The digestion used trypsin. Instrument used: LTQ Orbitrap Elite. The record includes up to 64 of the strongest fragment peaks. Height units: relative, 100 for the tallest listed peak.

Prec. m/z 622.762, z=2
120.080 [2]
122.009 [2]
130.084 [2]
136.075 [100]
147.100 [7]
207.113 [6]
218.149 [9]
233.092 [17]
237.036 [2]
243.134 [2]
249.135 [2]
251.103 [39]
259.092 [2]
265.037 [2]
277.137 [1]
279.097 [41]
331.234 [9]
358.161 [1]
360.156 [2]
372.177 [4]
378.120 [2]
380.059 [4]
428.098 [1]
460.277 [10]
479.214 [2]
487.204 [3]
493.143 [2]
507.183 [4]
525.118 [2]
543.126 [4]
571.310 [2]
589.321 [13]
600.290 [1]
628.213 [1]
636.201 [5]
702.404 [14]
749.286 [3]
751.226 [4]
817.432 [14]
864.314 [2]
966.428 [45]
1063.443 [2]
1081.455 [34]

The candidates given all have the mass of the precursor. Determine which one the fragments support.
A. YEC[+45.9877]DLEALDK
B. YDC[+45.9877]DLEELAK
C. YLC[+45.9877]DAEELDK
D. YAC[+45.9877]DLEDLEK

Answer: B, YDC[+45.9877]DLEELAK. How many b and y ions does each candidate match? 1 for A, 11 for B, 1 for C and 1 for D.

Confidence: secure
Ions assigned:
  218.15 y2+
  331.23 y3+
  460.28 y4+
  589.32 y5+
  702.40 y6+
  817.43 y7+
  966.43 y8+
  1081.46 y9+
  279.10 b2+
  428.10 b3+
  543.13 b4+
  571.31 y5-H2O+
  1063.44 y9-H2O+
  251.10 a2+
  243.13 int. LE
  259.09 int. EE
  358.16 int. DLE
  372.18 int. LEE
  380.06 int. DC[+45.9877]D
  487.20 int. DLEE
  493.14 int. DC[+45.9877]DL
  136.08 Y immonium